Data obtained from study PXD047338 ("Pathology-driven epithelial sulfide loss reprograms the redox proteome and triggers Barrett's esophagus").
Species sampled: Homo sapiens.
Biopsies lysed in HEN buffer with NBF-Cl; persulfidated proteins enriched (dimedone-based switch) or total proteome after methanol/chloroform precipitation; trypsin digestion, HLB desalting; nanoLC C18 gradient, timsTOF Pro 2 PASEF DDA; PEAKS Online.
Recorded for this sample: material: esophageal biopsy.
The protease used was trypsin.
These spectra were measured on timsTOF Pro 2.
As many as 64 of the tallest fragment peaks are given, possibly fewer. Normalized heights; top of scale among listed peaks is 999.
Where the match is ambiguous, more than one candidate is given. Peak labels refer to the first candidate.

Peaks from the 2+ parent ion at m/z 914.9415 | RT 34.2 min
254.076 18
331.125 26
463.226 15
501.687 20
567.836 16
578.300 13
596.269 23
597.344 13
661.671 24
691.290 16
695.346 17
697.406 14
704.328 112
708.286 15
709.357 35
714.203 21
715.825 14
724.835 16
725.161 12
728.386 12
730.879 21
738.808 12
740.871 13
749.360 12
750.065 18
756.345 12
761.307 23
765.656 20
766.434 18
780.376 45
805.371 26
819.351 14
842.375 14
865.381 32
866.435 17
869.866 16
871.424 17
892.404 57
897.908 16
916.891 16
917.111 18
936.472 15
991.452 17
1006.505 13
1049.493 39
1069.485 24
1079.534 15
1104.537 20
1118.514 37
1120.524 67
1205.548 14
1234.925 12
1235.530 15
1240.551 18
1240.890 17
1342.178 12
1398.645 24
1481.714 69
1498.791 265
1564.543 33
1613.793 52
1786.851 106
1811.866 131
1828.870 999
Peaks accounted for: [(331.125, "b(3)"), (463.226, "y(4)"), (596.269, "b(6)"), (704.328, "y(7)"), (709.357, "b(7)"), (740.871, "y(15)-H2O(2+)"), (780.376, "b(8)"), (805.371, "y(8)"), (871.424, "y(17)(2+)"), (892.404, "y(9)"), (1006.505, "b(10)-H2O"), (1049.493, "y(10)"), (1120.524, "y(11)"), (1481.714, "y(15)-NH3"), (1613.793, "y(16)"), (1828.870, "p")]
Best candidate: SQDPPALAR[Deamidated]STPGSNSSR [high]
Mods: citrullination on R9 | Theoretical neutral mass: 1827.8711 Da | Precursor mass error: -1.5 ppm | Matched intensity: 55% | Taxon: Homo sapiens | Order not fixed by the main ion series: P4-A6, P12-S14, N15-R18